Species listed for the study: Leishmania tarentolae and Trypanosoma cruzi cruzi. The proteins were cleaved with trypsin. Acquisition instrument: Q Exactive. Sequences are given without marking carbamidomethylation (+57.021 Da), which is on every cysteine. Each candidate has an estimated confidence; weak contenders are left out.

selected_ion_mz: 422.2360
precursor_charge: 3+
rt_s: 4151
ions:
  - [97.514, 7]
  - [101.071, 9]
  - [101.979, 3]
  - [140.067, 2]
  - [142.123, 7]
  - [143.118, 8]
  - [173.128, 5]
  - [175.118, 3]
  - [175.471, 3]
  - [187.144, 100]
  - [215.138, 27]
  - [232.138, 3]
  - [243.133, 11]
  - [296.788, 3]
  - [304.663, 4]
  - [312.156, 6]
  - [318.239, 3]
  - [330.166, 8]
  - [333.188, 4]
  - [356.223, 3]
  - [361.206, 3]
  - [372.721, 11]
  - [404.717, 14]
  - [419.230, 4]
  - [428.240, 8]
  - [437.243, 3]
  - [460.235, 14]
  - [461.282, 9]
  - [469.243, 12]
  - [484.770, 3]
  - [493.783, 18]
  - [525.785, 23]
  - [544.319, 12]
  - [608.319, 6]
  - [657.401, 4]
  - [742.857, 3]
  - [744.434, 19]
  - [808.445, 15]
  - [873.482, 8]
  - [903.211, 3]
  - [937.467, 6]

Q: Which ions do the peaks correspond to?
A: 175.12: y1; 232.14: y2; 333.19: y3; 461.28: y4; 608.32: y5; 304.66: y5^2; 361.21: y6^2; 808.45: y7; 404.72: y7^2; 937.47: y8; 469.24: y8^2; 525.79: y9^2; 215.14: b2; 544.32: y5-64; 657.40: y6-64; 744.43: y7-64; 372.72: y7-64^2; 873.48: y8-64; 437.24: y8-64^2; 460.24: y8-18^2; 493.78: y9-64^2; 187.14: a2; 243.13: int(IE); 312.16: int(IES-18); 330.17: int(IES)

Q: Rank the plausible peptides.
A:
* TIIESIM[Oxidation]KTGR [0.99]

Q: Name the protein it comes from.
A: Pyruvate dehydrogenase E1 component subunit beta (C3747_20g79, A0A2V2XA32, Trypanosoma cruzi), residues 267 to 277.

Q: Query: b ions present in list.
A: b2.

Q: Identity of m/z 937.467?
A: m/z 937.467 is assigned as y8, that is, the last 8 residues (ESIMKTGR), charge 1+.